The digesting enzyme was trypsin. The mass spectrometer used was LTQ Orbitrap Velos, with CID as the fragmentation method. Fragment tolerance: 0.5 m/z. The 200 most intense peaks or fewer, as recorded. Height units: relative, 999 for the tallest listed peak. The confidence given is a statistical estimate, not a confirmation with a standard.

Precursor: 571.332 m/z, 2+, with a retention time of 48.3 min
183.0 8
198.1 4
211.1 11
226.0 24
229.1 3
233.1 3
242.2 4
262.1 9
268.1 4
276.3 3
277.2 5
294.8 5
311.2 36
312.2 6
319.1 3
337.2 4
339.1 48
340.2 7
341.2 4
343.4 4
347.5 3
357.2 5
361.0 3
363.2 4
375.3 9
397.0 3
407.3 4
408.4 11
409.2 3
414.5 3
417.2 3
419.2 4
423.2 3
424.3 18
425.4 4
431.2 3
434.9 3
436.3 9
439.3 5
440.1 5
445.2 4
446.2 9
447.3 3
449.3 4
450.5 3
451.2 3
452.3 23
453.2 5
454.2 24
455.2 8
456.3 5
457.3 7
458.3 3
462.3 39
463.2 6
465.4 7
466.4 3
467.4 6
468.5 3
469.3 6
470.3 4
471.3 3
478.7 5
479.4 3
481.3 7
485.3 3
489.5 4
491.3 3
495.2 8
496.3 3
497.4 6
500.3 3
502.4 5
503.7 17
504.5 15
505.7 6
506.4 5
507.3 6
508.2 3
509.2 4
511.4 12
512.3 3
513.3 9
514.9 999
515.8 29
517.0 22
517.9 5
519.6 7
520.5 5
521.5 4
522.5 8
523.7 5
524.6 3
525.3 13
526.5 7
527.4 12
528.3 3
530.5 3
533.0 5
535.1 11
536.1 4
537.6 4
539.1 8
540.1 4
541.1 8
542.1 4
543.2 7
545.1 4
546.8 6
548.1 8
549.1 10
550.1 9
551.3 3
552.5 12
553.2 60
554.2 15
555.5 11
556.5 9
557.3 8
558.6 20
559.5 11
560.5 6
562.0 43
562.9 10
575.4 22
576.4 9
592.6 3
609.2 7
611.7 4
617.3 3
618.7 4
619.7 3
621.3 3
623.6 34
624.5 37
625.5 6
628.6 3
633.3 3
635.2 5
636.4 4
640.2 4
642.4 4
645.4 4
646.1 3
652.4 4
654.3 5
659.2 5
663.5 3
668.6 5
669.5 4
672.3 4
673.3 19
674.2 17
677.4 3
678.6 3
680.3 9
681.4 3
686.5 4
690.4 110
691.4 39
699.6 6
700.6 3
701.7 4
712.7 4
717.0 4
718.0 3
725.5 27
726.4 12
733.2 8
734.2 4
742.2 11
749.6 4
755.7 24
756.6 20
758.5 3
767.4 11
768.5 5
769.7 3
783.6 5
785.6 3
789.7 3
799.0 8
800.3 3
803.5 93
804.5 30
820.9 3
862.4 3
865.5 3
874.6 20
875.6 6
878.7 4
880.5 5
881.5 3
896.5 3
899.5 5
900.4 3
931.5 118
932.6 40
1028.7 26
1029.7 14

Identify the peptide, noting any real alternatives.
IPGAIDISISR
Estimated confidence: confident, 99%

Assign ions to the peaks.
462.3 -> y_4, 575.4 -> y_5, 690.4 -> y_6, 803.5 -> y_7, 874.6 -> y_8, 931.5 -> y_9, 1028.7 -> y_10, 514.9 -> y_10²⁺, 339.1 -> b_4, 452.3 -> b_5, 311.2 -> a_4, 453.2 -> b_5+i, 463.2 -> y_4+i, 576.4 -> y_5+i, 691.4 -> y_6+i, 804.5 -> y_7+i, 875.6 -> y_8+i, 932.6 -> y_9+i, 1029.7 -> y_10+i